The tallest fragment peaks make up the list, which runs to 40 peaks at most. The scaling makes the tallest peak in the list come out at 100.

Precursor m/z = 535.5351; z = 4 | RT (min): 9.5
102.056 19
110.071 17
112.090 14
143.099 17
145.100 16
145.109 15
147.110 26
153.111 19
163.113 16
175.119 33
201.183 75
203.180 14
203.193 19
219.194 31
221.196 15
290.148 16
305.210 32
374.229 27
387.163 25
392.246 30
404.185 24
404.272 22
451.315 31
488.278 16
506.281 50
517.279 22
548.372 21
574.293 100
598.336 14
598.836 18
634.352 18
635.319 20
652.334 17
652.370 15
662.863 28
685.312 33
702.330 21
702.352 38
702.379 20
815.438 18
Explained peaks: 574.293 = y5 | 506.281 = b2 | 702.352 = y6 | 175.119 = y1 | 305.210 = cleaved tag | 392.246 = b1 | 662.863 = b6^2 | 387.163 = y3-17 | 404.185 = y3 | 517.279 = y4 | 635.319 = b3 | 102.056 = imm(E) | 815.438 = y7 | 598.836 = b5^2 | 488.278 = b2-18 | 290.148 = y2
Matches: {"[iTRAQ8plex]-SNEK[iTRAQ8plex]EQLQGLNDR": 0.99}
Elemental formula: C75[13C]14H151N27[15N]2O31 | Calculated monoisotopic mass: 2138.1541 Da | Mass error: -20.0 ppm | Cleavages seen: 11 of 12 | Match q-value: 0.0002 | Source protein: Neurofilament medium polypeptide (Nefm, P12839) | Position in protein: 98-110 | Organism: Rattus norvegicus | Precursor neutral mass: 2138.111 Da | Stretches of unproven order: K4-E5

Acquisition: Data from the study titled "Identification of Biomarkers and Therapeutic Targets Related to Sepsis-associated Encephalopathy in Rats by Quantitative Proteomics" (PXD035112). The biological material was derived from Rattus norvegicus. Whole brains (3 pooled per tube) lysed in SDS buffer, reduced, alkylated, trypsin digested, iTRAQ 8-plex labelled, high-pH reversed-phase fractionated into 12 fractions, nano-LC C18 with data-dependent acquisition on a TripleTOF 5600. Recorded for this sample: strain: Sprague-Dawley; material: whole brain tissue; time: 24 h after surgery; mixed groups: cecal ligation and puncture sepsis and sham surgery. Protein cleavage by trypsin. Recorded on TripleTOF 5600.